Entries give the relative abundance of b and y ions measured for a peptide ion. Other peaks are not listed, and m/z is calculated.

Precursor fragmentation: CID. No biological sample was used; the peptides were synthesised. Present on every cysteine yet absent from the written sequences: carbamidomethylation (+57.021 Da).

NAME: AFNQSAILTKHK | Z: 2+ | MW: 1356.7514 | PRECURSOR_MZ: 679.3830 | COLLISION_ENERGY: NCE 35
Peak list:
219.113, 50 b(2)
284.172, 300 y(2)
333.156, 100 b(3)
412.267, 200 y(3)
461.214, 150 b(4)
513.314, 600 y(4)
548.246, 200 b(5)
570.330, 950 y(10)²⁺
606.330, 200 b(11)²⁺
619.283, 150 b(6)
626.398, 850 y(5)
643.864, 200 y(11)²⁺
732.367, 200 b(7)
739.482, 500 y(6)
810.520, 550 y(7)
845.452, 200 b(8)
897.552, 1000 y(8)
946.499, 200 b(9)
1025.610, 200 y(9)
1074.594, 150 b(10)
1139.653, 150 y(10)
1211.653, 50 b(11)
$$$$

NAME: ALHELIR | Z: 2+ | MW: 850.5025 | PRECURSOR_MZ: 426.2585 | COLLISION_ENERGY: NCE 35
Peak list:
175.119, 30 y(1)
185.128, 10 b(2)
288.203, 20 y(2)
322.187, 80 b(3)
334.198, 1000 y(5)²⁺
390.740, 70 y(6)²⁺
401.287, 50 y(3)
451.230, 20 b(4)
530.330, 190 y(4)
564.314, 20 b(5)
667.389, 120 y(5)
677.398, 30 b(6)
$$$$

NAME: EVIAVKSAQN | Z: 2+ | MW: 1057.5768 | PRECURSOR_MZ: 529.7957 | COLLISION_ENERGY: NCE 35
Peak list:
229.118, 130 b(2)
261.119, 40 y(2)
323.680, 10 y(6)²⁺
332.156, 10 y(3)
342.202, 90 b(3)
359.198, 20 y(7)²⁺
399.740, 50 b(8)²⁺
413.239, 120 b(4)
415.740, 260 y(8)²⁺
419.188, 70 y(4)
463.769, 50 b(9)²⁺
465.274, 40 y(9)²⁺
512.308, 580 b(5)
547.283, 1000 y(5)
640.403, 30 b(6)
646.352, 280 y(6)
717.389, 300 y(7)
727.435, 30 b(7)
798.472, 40 b(8)
830.473, 240 y(8)
926.531, 110 b(9)
$$$$

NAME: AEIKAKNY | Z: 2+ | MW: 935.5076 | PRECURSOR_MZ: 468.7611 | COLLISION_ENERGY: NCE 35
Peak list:
182.081, 390 y(1)
201.087, 300 b(2)
257.155, 60 b(5)²⁺
296.124, 120 y(2)
312.179, 40 y(5)²⁺
314.171, 80 b(3)
321.203, 20 b(6)²⁺
368.721, 1000 y(6)²⁺
378.224, 460 b(7)²⁺
424.219, 180 y(3)
433.243, 150 y(7)²⁺
442.266, 170 b(4)
495.256, 280 y(4)
513.303, 90 b(5)
623.351, 320 y(5)
641.398, 240 b(6)
736.435, 410 y(6)
755.441, 300 b(7)
$$$$

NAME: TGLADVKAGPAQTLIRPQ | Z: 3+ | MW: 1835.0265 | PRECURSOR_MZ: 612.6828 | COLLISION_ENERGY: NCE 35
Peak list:
244.129, 80 y(2)
257.161, 20 y(4)²⁺
272.160, 160 b(3)
313.703, 20 y(5)²⁺
343.198, 110 b(4)
364.227, 20 y(6)²⁺
400.230, 160 y(3)
428.256, 50 y(7)²⁺
455.753, 20 b(10)²⁺
458.225, 140 b(5)
491.272, 50 b(11)²⁺
512.301, 120 y(9)²⁺
513.314, 860 y(4)
540.812, 80 y(10)²⁺
555.301, 250 b(12)²⁺
557.293, 220 b(6)
576.330, 180 y(11)²⁺
605.825, 50 b(13)²⁺
626.398, 230 y(5)
640.378, 150 y(12)²⁺
662.367, 470 b(14)²⁺
685.388, 110 b(7)
689.912, 320 y(13)²⁺
718.909, 180 b(15)²⁺
727.446, 300 y(6)
747.425, 690 y(14)²⁺
756.425, 80 b(8)
782.944, 1000 y(15)²⁺
796.960, 350 b(16)²⁺
813.446, 80 b(9)
839.486, 200 y(16)²⁺
845.486, 610 b(17)²⁺
855.505, 60 y(7)
867.997, 30 y(17)²⁺
926.542, 20 y(8)
981.536, 80 b(11)
1109.595, 30 b(12)
$$$$

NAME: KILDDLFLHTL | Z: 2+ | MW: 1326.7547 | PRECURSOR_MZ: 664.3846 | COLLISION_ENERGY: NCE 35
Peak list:
233.150, 44 y(2)
242.186, 89 b(2)
355.270, 22 b(3)
370.208, 111 y(3)
470.297, 222 b(4)
483.293, 67 y(4)
548.313, 533 b(9)²⁺
585.324, 267 b(5)
598.837, 1000 b(10)²⁺
600.337, 44 y(10)²⁺
630.361, 133 y(5)
698.408, 89 b(6)
743.445, 133 y(6)
845.477, 111 b(7)
858.472, 222 y(7)
958.561, 378 b(8)
973.499, 89 y(8)
1086.583, 267 y(9)
1095.620, 89 b(9)
1199.667, 178 y(10)
$$$$

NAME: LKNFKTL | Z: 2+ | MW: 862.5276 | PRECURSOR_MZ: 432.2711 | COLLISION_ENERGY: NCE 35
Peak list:
132.102, 40 y(1)
233.150, 190 y(2)
242.186, 290 b(2)
316.200, 20 b(5)²⁺
356.229, 80 b(3)
361.245, 90 y(3)
366.724, 330 b(6)²⁺
375.729, 460 y(6)²⁺
503.298, 70 b(4)
508.313, 120 y(4)
622.356, 1000 y(5)
631.393, 380 b(5)
732.440, 110 b(6)
750.451, 110 y(6)
$$$$

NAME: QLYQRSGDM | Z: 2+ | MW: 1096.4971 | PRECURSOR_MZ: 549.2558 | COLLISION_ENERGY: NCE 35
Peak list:
242.150, 150 b(2)
265.085, 190 y(2)
322.107, 70 y(3)
345.190, 20 b(5)²⁺
347.153, 30 y(6)²⁺
388.706, 210 b(6)²⁺
405.213, 230 b(3)
409.139, 360 y(4)
417.217, 50 b(7)²⁺
428.685, 460 y(7)²⁺
474.730, 640 b(8)²⁺
485.227, 140 y(8)²⁺
533.272, 120 b(4)
565.240, 1000 y(5)
689.373, 100 b(5)
693.298, 500 y(6)
776.405, 30 b(6)
833.426, 40 b(7)
856.362, 620 y(7)
948.453, 70 b(8)
969.446, 20 y(8)
$$$$

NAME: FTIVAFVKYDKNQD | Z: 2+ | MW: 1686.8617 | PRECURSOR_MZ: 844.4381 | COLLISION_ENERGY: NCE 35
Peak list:
249.123, 20 b(2)
362.207, 90 b(3)
376.146, 170 y(3)
453.776, 20 b(8)²⁺
461.276, 180 b(4)
504.241, 490 y(4)
505.251, 120 y(8)²⁺
532.313, 160 b(5)
535.308, 50 b(9)²⁺
578.785, 30 y(9)²⁺
614.304, 430 y(10)²⁺
619.268, 310 y(5)
656.869, 220 b(11)²⁺
663.838, 660 y(11)²⁺
679.381, 240 b(6)
713.890, 260 b(12)²⁺
720.380, 510 y(12)²⁺
770.904, 180 y(13)²⁺
778.450, 1000 b(7)
782.332, 910 y(6)
906.545, 30 b(8)
910.427, 920 y(7)
1009.495, 820 y(8)
1069.608, 270 b(9)
1156.563, 810 y(9)
1184.635, 590 b(10)
1227.600, 840 y(10)
1312.730, 450 b(11)
1326.669, 250 y(11)
1426.773, 120 b(12)
1439.753, 30 y(12)
$$$$

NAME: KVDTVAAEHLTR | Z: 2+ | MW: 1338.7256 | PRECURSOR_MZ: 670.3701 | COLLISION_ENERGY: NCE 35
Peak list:
228.171, 22 b(2)
276.167, 79 y(2)
343.198, 146 b(3)
389.251, 90 y(3)
399.217, 45 y(7)²⁺
407.719, 22 b(8)²⁺
444.245, 34 b(4)
448.751, 34 y(8)²⁺
476.248, 45 b(9)²⁺
499.275, 101 y(9)²⁺
526.310, 348 y(4)
532.790, 22 b(10)²⁺
543.314, 191 b(5)
556.788, 371 y(10)²⁺
583.314, 90 b(11)²⁺
606.323, 540 y(11)²⁺
614.351, 191 b(6)
655.352, 292 y(5)
685.388, 79 b(7)
726.389, 405 y(6)
797.426, 1000 y(7)
814.430, 135 b(8)
896.495, 315 y(8)
951.489, 67 b(9)
997.543, 337 y(9)
1064.573, 112 b(10)
1112.569, 371 y(10)
1165.621, 124 b(11)
1211.638, 146 y(11)
$$$$

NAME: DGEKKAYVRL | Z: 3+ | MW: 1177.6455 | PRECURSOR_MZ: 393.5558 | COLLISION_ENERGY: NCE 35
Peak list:
173.056, 37 b(2)
275.671, 37 y(4)²⁺
288.203, 19 y(2)
302.098, 19 b(3)
311.190, 37 y(5)²⁺
315.166, 56 b(6)²⁺
375.237, 74 y(6)²⁺
387.271, 1000 y(3)
439.285, 167 y(7)²⁺
503.806, 37 y(8)²⁺
524.283, 19 b(9)²⁺
532.317, 93 y(9)²⁺
550.335, 93 y(4)
558.288, 37 b(5)
621.372, 37 y(5)
$$$$

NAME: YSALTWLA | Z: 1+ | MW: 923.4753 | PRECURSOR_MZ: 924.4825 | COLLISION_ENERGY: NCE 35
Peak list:
389.218, 16 y(3)
490.266, 49 y(4)
536.271, 66 b(5)
603.350, 33 y(5)
674.387, 33 y(6)
722.351, 606 b(6)
835.435, 1000 b(7)
$$$$

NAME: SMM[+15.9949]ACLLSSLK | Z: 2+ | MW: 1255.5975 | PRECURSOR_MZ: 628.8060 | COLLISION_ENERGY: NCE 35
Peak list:
219.080, 56 b(2)
260.197, 28 y(2)
347.229, 139 y(3)
366.115, 83 b(3)
434.261, 542 y(4)
437.152, 111 b(4)
446.252, 14 y(8)²⁺
519.770, 1000 y(9)²⁺
547.345, 125 y(5)
585.290, 139 y(10)²⁺
597.183, 319 b(5)
660.429, 125 y(6)
710.267, 97 b(6)
820.460, 194 y(7)
823.351, 292 b(7)
891.497, 472 y(8)
910.383, 97 b(8)
997.415, 28 b(9)
1038.532, 292 y(9)
1110.499, 56 b(10)
$$$$

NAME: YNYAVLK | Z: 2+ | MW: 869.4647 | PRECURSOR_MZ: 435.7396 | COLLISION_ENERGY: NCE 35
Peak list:
147.113, 120 y(1)
215.655, 10 y(4)²⁺
260.197, 140 y(2)
278.114, 430 b(2)
297.186, 10 y(5)²⁺
359.265, 80 y(3)
430.302, 160 y(4)
441.177, 20 b(3)
512.214, 30 b(4)
593.366, 1000 y(5)
611.282, 50 b(5)
707.409, 270 y(6)
724.366, 40 b(6)
$$$$